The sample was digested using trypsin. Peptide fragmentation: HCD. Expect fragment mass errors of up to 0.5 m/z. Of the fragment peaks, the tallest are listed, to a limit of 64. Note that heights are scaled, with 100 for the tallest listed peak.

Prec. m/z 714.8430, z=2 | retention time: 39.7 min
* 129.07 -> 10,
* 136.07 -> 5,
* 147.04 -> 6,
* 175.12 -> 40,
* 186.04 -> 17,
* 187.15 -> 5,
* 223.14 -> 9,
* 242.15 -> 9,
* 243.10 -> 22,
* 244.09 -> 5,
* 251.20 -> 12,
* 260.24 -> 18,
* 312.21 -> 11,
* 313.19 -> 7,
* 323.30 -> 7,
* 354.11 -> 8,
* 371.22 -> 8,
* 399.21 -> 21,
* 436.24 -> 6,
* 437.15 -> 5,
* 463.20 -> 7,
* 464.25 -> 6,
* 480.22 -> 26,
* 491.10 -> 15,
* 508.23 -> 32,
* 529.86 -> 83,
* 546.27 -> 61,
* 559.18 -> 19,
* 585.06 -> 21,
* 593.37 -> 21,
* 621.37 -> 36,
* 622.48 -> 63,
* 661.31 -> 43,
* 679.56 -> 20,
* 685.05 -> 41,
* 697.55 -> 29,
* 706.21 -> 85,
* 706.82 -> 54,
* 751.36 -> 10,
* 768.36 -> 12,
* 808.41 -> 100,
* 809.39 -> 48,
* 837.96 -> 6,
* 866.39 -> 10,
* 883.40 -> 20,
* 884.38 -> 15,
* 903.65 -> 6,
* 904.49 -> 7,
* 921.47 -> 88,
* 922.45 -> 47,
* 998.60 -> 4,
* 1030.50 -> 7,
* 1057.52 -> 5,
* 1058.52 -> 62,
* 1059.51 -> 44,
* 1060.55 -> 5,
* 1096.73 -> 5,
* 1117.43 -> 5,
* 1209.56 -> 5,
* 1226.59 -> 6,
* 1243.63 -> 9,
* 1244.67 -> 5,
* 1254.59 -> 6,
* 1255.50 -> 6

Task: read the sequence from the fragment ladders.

Given a precursor m/z of 714.8430 and a charge of 2+, the neutral mass equals 1427.671 Da.

Stepping through the y ions from the C-terminus, beginning from water plus a proton (19.018):
y1 175.12: +156.10 = R
y2 312.21: +137.09 = H
y3 399.21: +87.00 = S
y4 546.27: +147.06 = F
y5 661.31: +115.04 = D
y6 808.41: +147.10 = F
y7 921.47: +113.06 = L/I
y8 1058.52: +137.05 = H
y10 1243.63: +185.11 = maybe A + N, or G + K/Q; order not shown
From the final y ion to the whole peptide (MH+): 185.05 = maybe A + N, or G + K/Q; order not shown

b series read N-terminus first; origin at a proton (1.007):
b2 186.04: +185.03 = maybe A + N, or G + K/Q; order not shown
b3 243.10: +57.06 = G
b4 371.22: +128.12 = K/Q
b5 508.23: +137.01 = H
b6 621.37: +113.14 = L/I
b7 768.36: +146.99 = F
b8 883.40: +115.04 = D
b9 1030.50: +147.10 = F
b10 1117.43: +86.93 = S
b11 1254.59: +137.16 = H
The whole peptide (MH+ - H2O) lies 156.08 above the last b ion, matching R

Result: [185.03 Da]G(K/Q)HLFDFSHR, incomplete where a mass is shown. Leu and Ile weigh the same, so both are written L.

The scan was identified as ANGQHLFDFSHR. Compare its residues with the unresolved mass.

185.03: AN, 185.080 by calculation
Total: 1427.669 Da calculated, 1427.671 Da from the precursor.

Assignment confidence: 99%
Interpreted peaks: 175.12 is y1, 186.04 is b2, 243.10 is b3, 312.21 is y2, 354.11 is b4-NH3, 371.22 is b4, 399.21 is y3, 480.22 is a5, 491.10 is b5-NH3, 508.23 is b5, 529.86 is y8^2, 546.27 is y4, 559.18 is b10^2, 621.37 is b6, 622.48 is y10^2, 661.31 is y5, 679.56 is y11^2, 706.21 is precursor-H2O^2, 706.82 is precursor-NH3^2, 751.36 is b7-NH3, 768.36 is b7, 808.41 is y6, 809.39 is y6+i, 866.39 is b8-NH3, 883.40 is b8, 904.49 is y7-NH3, 921.47 is y7, 922.45 is y7+i, 1030.50 is b9, 1058.52 is y8, 1059.51 is y8+i, 1117.43 is b10, 1243.63 is y10, 1244.67 is y10+i, 1254.59 is b11, 1255.50 is b11+i